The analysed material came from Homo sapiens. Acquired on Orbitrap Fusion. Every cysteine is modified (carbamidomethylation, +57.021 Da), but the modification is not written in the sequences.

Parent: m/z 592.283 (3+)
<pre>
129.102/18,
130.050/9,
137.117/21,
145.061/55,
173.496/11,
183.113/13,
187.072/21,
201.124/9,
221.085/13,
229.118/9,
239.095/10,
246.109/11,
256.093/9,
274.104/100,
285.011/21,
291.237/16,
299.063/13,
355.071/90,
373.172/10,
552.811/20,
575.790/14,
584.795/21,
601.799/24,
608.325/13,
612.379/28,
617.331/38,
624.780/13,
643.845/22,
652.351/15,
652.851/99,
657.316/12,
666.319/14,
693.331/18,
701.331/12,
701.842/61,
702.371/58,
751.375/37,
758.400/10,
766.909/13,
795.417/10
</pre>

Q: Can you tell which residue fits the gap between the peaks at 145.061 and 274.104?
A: It works out to 129.043, which fits glutamate (E) (residue mass 129.043).

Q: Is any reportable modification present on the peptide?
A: Yes. Modification entry: a heavy SILAC label on R10, phosphorylation on S11, a heavy SILAC label on K15 and a heavy SILAC label on K16.

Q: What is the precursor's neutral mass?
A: It comes to 1773.827 Da, via (m/z − 1.00728) × 3.

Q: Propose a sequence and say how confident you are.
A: SGEVAEGEAR[Label:13C(6)15N(4)]S[Phospho]PSHK[Label:13C(6)15N(2)]K[Label:13C(6)15N(2)] - 0.95

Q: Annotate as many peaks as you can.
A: [(137.117, "y1-H2O"), (145.061, "b2"), (187.072, "int GE"), (201.124, "int EV-CO"), (229.118, "int EV"), (246.109, "a3"), (256.093, "b3-H2O"), (274.104, "b3"), (291.237, "y2"), (373.172, "b4"), (552.811, "y10-H3PO4²⁺"), (601.799, "y10²⁺"), (612.379, "y5"), (617.331, "y11-H3PO4²⁺"), (652.851, "y12-H3PO4²⁺"), (657.316, "y11-H2O²⁺"), (666.319, "y11²⁺"), (693.331, "y12-NH3²⁺"), (701.842, "y12²⁺"), (751.375, "y13²⁺"), (766.909, "y14-H3PO4²⁺"), (795.417, "y15-H3PO4²⁺")]

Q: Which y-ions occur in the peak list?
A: y2, y5, y10, y11, y12 and y13.

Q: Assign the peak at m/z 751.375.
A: The peak at m/z 751.375 is assigned to y13²⁺, which represents the last 13 residues (VAEGEARSPSHKK), charge 2+.

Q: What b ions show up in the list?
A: b2, b3 and b4.

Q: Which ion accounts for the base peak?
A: The peak at m/z 274.104 comes from b3, that is, the first 3 residues (SGE), charge 1+.